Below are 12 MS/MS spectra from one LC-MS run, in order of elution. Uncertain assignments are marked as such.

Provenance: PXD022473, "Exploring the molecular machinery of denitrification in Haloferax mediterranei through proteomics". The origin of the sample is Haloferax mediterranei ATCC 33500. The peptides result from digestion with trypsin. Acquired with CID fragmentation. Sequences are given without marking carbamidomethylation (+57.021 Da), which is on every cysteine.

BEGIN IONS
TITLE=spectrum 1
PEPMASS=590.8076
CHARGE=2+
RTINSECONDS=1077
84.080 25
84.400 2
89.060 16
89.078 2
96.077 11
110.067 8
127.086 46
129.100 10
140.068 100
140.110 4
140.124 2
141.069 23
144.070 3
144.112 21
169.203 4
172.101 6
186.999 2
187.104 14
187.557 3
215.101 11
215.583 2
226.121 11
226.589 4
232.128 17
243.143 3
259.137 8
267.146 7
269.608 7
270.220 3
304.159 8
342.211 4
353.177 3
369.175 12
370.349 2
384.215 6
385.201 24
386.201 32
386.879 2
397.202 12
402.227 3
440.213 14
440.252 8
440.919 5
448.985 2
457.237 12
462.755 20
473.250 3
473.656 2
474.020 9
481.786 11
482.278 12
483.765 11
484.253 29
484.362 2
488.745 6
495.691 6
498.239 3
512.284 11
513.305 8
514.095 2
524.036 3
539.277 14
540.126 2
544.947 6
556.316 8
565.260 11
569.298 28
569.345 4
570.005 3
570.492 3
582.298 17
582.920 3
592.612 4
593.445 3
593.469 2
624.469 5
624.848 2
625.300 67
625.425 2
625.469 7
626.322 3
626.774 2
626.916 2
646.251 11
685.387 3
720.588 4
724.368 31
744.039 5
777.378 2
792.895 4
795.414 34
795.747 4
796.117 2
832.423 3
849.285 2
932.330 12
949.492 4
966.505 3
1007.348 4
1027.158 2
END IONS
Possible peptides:
  DVK[+43.0058]AVPSHER (confidence 90%)
Chemical formula: C49H81N17O17
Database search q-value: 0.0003
Residues the ladder does not order: D1-V2, P6-H8, E9-R10
Labelled peaks:
187.104: a2
215.101: b2
304.159: y2
342.211: internal VK[+43.0058]A
369.175: b3-NH3
386.201: b3
440.213: b4-NH3
457.237: b4
539.277: b5-NH3
625.300: y5
724.368: y6
966.505: y8

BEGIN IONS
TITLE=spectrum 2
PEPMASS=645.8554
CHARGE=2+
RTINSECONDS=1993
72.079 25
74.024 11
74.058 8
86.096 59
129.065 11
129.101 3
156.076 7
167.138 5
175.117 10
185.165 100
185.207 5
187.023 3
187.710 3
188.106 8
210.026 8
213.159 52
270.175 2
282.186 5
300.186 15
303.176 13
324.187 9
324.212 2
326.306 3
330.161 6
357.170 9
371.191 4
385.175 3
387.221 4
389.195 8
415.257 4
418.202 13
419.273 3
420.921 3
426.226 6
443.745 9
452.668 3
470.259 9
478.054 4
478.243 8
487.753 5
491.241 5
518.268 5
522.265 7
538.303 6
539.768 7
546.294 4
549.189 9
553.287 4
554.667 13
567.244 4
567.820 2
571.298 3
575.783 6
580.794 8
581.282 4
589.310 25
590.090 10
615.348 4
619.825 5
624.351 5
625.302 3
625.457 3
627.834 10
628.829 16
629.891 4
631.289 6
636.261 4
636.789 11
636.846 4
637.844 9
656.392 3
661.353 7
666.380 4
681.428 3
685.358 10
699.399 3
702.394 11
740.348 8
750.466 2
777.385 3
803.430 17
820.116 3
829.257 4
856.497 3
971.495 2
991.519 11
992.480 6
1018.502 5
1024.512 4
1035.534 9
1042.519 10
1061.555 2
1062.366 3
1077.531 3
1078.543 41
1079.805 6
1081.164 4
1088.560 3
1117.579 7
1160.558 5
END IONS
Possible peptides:
  LVSSTTLK[+43.0058]DQR (confidence 90%)
Chemical formula: C53H95N17O20
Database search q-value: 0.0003
Residues the ladder does not order: L1-V2
Labelled peaks:
72.079: immonium V
74.058: immonium T
86.096: immonium L/I
175.117: y1
185.165: a2
213.159: b2
282.186: b3-H2O
300.186: b3
303.176: y2
387.221: b4
418.202: y3
443.745: y7-H2O++
470.259: b5-H2O
487.753: y8-NH3++
539.768: y9++
571.298: b6-H2O
580.794: y10-NH3++
589.310: b6
636.846: precursor-H2O++
685.358: y5-NH3
702.394: b7
803.430: y6
971.495: b9-NH3
991.519: y8
1078.543: y9

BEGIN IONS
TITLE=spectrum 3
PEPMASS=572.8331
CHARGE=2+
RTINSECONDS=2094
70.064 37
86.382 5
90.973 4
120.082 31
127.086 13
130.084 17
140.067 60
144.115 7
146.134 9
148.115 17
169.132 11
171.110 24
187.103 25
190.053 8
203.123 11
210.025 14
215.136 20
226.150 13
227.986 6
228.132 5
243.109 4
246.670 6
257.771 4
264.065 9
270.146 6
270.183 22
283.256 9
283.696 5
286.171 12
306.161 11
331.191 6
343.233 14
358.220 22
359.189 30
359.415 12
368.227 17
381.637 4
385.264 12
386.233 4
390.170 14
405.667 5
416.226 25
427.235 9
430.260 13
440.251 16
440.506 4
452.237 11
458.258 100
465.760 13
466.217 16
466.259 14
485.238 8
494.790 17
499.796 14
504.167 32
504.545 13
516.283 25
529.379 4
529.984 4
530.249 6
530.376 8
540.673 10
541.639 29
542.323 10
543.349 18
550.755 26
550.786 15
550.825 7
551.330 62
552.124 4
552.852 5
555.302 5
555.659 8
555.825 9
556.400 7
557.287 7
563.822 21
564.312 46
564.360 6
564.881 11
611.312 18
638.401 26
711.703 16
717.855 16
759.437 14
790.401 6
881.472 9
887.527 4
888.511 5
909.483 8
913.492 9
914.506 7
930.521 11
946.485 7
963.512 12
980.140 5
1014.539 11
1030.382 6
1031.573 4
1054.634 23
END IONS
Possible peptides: unidentified

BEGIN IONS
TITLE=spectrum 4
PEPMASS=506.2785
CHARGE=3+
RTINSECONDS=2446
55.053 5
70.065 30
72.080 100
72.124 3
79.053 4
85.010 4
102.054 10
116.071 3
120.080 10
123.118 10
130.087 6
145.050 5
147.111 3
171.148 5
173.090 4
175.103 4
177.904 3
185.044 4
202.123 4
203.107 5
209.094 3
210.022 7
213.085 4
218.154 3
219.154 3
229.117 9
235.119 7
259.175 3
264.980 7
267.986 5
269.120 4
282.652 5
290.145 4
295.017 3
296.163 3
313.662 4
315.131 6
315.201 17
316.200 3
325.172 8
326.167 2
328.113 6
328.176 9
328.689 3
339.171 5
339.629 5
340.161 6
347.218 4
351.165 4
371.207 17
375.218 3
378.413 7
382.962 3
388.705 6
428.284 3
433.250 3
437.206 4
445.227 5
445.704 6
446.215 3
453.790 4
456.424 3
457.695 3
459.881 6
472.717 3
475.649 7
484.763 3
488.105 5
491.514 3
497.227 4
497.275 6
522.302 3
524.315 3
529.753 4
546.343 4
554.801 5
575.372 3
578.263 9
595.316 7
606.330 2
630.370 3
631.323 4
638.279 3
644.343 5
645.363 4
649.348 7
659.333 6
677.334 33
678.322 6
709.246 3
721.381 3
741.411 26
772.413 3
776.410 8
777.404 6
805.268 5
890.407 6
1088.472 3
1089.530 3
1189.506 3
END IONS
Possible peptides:
  HPK[+43.0058]GDVVPSEIPAK (confidence 75%)
  [+43.0058]-HPKGDVVPSEIPAK (confidence 5%)
  another sequence or form (confidence 20%)
Labelled peaks for the leading candidate:
70.065: immonium P
72.080: immonium V
102.054: immonium E
130.087: y1-NH3
147.111: y1
218.154: y2
235.119: b2
315.201: y3
339.171: b6++
371.207: y7++
388.705: b7++
428.284: y4
445.227: b4-H2O
446.215: b4-NH3
578.263: b5
659.333: b6-H2O
677.334: b6
741.411: y7
776.410: b7
1089.530: b10

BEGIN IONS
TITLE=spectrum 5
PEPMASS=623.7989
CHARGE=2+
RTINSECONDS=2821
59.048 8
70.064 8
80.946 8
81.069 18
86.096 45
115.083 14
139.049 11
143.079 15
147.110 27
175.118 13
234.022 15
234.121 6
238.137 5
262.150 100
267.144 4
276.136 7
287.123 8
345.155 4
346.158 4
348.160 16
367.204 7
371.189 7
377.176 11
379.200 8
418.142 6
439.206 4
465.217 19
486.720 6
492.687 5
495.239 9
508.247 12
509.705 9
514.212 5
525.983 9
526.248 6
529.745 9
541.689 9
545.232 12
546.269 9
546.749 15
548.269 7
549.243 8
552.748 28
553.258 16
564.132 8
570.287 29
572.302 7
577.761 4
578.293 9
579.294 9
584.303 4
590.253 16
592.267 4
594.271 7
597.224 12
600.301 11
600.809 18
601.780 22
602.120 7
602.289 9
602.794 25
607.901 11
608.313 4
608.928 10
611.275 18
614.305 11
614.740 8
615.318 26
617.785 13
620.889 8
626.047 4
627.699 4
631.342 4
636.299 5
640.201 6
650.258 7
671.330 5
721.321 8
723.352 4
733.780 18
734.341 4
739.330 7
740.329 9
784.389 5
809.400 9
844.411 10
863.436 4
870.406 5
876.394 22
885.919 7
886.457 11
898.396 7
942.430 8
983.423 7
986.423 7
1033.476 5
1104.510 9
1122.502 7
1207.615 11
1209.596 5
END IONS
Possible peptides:
  [+43.0058]-VDIHQFSDSR (confidence 85%)
  another sequence or form (confidence 15%)
Chemical formula: C52H79N17O19
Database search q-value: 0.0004
Residues the ladder does not order: F6-S7
Labelled peaks:
86.096: immonium L/I
143.079: b1
175.118: y1
262.150: y2
371.189: b3
377.176: y3
486.720: y8-NH3++
495.239: y8++
508.247: b4
552.748: y9++
608.313: a5
611.275: y5
636.299: b5
721.321: y6-H2O
739.330: y6
870.406: b7
876.394: y7
1104.510: y9

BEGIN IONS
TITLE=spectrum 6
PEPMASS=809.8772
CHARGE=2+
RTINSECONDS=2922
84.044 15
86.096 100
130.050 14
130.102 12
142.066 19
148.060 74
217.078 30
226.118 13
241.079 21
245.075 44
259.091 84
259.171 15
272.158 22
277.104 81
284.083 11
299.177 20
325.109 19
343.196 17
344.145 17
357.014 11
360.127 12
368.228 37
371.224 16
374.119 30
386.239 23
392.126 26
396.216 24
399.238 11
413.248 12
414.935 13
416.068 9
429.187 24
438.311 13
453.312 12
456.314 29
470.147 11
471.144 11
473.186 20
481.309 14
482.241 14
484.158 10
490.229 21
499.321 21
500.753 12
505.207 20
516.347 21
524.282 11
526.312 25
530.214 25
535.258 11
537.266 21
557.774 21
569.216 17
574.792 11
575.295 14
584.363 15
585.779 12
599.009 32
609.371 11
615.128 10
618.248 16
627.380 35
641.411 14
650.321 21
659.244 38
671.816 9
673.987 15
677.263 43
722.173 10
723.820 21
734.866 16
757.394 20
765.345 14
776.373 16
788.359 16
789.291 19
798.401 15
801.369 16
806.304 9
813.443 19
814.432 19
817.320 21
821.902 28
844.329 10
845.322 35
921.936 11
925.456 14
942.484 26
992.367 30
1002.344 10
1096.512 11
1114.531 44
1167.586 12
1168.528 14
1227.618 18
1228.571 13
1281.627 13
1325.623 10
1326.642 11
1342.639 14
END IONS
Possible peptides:
  IK[+43.0058]TIQGEEGDLDEE (confidence 55%)
  [+43.0058]-IKTIQGEEGDLDEE (confidence 30%)
  another sequence or form (confidence 15%)
Labelled peaks for the leading candidate:
84.044: immonium E-H2O
86.096: immonium L/I
130.050: y1-H2O
148.060: y1
245.075: internal DE
259.091: y2-H2O
277.104: y2
343.196: internal TIQ
344.145: internal DLD
368.228: b3-H2O
374.119: y3-H2O
386.239: b3
392.126: y3
473.186: internal DLDE
481.309: b4-H2O
499.321: b4
505.207: y4
557.774: b10++
609.371: b5-H2O
627.380: b5
659.244: y6-H2O
671.816: b12++
677.263: y6
801.369: precursor-NH3++
806.304: y7
813.443: b7
925.456: b8-NH3
942.484: b8
992.367: y9
1096.512: b10-H2O
1114.531: b10
1227.618: b11
1325.623: b12-NH3
1342.639: b12

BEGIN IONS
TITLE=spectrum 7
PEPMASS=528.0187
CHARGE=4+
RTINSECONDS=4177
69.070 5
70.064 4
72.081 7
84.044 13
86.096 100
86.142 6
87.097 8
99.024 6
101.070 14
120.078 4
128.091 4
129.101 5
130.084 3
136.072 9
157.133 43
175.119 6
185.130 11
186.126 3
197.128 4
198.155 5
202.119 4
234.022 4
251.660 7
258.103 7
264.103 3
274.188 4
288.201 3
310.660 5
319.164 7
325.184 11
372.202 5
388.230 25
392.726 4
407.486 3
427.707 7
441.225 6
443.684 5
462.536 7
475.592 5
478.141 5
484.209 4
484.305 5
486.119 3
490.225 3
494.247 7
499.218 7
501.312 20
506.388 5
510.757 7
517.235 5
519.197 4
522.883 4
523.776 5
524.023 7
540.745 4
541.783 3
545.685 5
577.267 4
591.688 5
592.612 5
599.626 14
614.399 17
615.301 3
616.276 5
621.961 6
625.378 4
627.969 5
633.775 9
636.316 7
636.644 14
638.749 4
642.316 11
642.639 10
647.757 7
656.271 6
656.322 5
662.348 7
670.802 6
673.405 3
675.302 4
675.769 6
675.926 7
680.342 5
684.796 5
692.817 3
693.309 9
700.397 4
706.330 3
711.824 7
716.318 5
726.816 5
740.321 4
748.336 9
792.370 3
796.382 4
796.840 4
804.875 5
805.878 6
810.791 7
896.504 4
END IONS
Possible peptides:
  AIQTLKDDDIDTQLINVR + a calcium ion in place of two protons (+37.947 Da) (site open) (confidence 40%)
  another sequence or form (confidence 60%)
Labelled peaks:
72.081: immonium V
84.044: immonium Q-NH3
86.096: immonium L/I
101.070: immonium Q
157.133: a2
175.119: y1
185.130: b2
274.188: y2
388.230: y3
501.312: y4
599.626: y15+++
614.399: y5
633.775: b11++
642.316: y16+++
675.302: b12-H2O++
748.336: b13++
804.875: b14++

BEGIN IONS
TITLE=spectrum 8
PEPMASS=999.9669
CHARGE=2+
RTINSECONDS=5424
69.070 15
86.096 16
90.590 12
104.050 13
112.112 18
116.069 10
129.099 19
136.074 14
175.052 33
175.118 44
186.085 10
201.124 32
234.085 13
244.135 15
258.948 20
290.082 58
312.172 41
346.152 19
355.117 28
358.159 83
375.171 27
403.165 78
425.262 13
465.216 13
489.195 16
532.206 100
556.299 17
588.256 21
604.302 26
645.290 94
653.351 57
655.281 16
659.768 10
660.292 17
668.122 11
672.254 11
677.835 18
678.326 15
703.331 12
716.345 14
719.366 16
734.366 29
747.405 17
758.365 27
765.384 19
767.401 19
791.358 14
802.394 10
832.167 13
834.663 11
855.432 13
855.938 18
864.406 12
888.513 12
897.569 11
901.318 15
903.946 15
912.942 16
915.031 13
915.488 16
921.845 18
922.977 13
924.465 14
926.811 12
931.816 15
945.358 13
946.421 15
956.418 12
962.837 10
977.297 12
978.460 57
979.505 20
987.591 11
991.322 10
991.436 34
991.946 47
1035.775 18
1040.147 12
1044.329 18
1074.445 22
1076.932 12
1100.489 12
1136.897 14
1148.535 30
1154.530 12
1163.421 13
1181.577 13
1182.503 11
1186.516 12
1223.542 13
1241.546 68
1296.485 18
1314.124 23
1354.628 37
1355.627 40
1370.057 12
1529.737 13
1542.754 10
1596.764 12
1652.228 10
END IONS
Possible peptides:
  [+43.0058]-MDIEIISEEENPMLHR (confidence 90%)
Chemical formula: C83H135N23O30S2
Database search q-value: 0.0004
Residues the ladder does not order: none
Labelled peaks:
86.096: immonium L/I
104.050: immonium M
175.052: b1
175.118: y1
201.124: internal IS
290.082: b2
312.172: y2
358.159: internal DIE
375.171: a3
403.165: b3
425.262: y3
532.206: b4
556.299: y4
645.290: b5
653.351: y5
677.835: y11++
734.366: y12++
758.365: b6
767.401: y6
855.432: y14++
855.938: y14++ isotope
903.946: y15-H2O++
912.942: y15++
991.436: precursor-NH3++
991.946: precursor-NH3++ isotope
1154.530: y9
1223.542: y10-H2O
1241.546: y10
1354.628: y11
1355.627: y11 isotope
1596.764: y13

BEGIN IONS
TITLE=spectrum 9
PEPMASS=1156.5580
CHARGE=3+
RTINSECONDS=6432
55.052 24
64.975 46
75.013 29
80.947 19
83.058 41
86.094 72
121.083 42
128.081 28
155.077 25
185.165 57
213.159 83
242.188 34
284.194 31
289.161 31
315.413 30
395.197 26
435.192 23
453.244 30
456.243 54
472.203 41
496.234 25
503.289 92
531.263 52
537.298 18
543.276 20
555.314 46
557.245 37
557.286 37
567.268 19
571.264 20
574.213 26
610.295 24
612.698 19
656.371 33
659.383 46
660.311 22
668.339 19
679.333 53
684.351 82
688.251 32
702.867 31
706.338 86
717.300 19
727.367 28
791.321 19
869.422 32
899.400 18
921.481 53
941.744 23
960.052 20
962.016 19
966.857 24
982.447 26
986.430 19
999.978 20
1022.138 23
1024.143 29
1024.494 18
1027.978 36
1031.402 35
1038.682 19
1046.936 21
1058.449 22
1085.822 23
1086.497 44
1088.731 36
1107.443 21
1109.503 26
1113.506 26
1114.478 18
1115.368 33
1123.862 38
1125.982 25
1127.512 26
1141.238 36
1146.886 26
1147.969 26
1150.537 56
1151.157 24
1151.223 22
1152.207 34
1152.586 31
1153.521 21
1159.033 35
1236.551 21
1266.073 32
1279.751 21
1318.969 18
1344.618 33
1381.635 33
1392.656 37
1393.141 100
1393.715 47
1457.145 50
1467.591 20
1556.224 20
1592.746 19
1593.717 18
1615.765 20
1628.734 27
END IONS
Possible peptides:
  VLAGDVEPGFQTPVSAFDSDYVTEFDGVTLNR + a sodium ion in place of a proton (+21.982 Da) (site open) (confidence 40%)
  another sequence or form (confidence 60%)
Labelled peaks:
86.094: immonium L/I
185.165: a2
213.159: b2
284.194: b3
289.161: y2
456.243: b5
503.289: y4
537.298: b6-H2O
555.314: b6
659.383: y6
684.351: b7
921.481: y8
1085.822: y30+++
1127.512: y20++
1150.537: precursor-H2O+++
1392.656: y25++
1393.715: b14-NH3
1457.145: y26++
1592.746: y29++
1615.765: y14

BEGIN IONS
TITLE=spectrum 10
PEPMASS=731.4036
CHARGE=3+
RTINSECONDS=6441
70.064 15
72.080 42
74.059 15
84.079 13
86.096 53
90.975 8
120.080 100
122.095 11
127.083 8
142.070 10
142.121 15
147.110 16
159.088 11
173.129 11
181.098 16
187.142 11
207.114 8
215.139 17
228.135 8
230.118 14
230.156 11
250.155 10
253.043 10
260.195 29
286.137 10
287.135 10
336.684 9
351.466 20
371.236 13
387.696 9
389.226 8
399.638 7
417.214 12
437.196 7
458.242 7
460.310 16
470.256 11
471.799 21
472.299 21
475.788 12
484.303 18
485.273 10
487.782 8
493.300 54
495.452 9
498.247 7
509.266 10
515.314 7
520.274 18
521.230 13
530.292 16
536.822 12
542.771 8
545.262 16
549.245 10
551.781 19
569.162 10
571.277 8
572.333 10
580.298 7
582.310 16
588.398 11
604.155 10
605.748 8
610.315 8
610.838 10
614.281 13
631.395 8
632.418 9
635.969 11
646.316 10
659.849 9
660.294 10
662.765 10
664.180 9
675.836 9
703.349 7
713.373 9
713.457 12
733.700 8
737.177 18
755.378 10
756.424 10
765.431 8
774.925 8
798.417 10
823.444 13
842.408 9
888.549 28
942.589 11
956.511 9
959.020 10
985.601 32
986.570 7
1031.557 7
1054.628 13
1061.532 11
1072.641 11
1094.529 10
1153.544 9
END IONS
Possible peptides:
  LTMAIDGLGTFSPGTVK[+43.0058]SIIK (confidence 80%)
  another sequence or form (confidence 20%)
Labelled peaks:
70.064: immonium P
72.080: immonium V
74.059: y1++
84.079: immonium K-NH3
86.096: immonium L/I
120.080: immonium F
147.110: y1
187.142: y3++
215.139: b2
228.135: internal GLG
260.195: y2
286.137: internal IDG
417.214: b4
460.310: y4
484.303: y9-H2O++
493.300: y9++
530.292: b5
536.822: y10++
713.457: y6-NH3
765.431: y15-H2O++
823.444: y16-NH3++
888.549: y8
985.601: y9
1031.557: y20-NH3++
1054.628: y10-H2O
1072.641: y10

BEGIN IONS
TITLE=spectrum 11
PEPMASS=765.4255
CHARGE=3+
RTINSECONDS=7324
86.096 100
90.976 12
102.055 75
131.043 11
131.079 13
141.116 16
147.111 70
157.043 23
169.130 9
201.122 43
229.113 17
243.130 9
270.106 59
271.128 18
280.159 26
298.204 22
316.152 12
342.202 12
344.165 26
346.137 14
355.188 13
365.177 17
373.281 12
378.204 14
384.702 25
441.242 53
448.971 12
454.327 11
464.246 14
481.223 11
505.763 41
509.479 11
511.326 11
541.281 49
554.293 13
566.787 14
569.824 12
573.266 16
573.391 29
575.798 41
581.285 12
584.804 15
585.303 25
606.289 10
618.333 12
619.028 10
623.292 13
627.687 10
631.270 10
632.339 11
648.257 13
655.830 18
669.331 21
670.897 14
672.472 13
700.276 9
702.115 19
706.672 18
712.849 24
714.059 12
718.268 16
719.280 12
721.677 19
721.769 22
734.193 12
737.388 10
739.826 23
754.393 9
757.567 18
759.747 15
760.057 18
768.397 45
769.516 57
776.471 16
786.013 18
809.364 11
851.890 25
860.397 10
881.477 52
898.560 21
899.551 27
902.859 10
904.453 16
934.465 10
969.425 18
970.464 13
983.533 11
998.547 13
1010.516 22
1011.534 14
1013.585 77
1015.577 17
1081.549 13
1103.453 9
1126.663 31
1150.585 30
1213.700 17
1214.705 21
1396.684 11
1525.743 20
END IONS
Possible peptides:
  [+43.0058]-SGRPLDVLEASLDEPVTVLLK (confidence 75%)
  another sequence or form (confidence 25%)
Labelled peaks:
86.096: immonium L/I
102.055: immonium E
131.043: b1
147.111: y1
201.122: internal SL
243.130: internal LE
342.202: internal VLE
344.165: b3
373.281: y3
384.702: b7++
441.242: b8++
505.763: b9++
541.281: b10++
554.293: b5
573.391: y5
575.798: b11-H2O++
584.804: b11++
632.339: b12-H2O++
669.331: b6
672.472: y6
759.747: precursor-NH3+++
768.397: b7
769.516: y7
881.477: b8
898.560: y8
1010.516: b9
1013.585: y9
1081.549: b10
1126.663: y10
1150.585: b11-H2O
1213.700: y11
1214.705: y11 isotope
1396.684: b13
1525.743: b14

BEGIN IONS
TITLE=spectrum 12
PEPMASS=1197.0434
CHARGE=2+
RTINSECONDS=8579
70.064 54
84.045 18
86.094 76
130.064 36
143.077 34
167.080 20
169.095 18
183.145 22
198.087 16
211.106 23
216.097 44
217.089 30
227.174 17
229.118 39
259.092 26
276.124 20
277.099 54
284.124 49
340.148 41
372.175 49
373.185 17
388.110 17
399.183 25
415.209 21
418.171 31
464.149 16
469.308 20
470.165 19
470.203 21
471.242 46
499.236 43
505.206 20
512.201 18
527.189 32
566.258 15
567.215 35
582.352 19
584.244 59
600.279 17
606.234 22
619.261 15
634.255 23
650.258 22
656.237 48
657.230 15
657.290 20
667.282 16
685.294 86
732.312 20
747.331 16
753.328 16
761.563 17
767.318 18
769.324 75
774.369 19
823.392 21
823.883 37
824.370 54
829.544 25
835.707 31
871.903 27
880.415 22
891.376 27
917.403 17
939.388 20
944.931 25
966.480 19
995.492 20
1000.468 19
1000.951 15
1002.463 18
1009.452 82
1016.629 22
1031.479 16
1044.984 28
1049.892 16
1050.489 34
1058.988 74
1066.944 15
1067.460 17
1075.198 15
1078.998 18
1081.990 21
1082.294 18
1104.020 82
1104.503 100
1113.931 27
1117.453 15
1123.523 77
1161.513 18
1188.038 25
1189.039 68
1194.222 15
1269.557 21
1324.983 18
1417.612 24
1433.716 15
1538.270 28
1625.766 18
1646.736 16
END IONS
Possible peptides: no confident match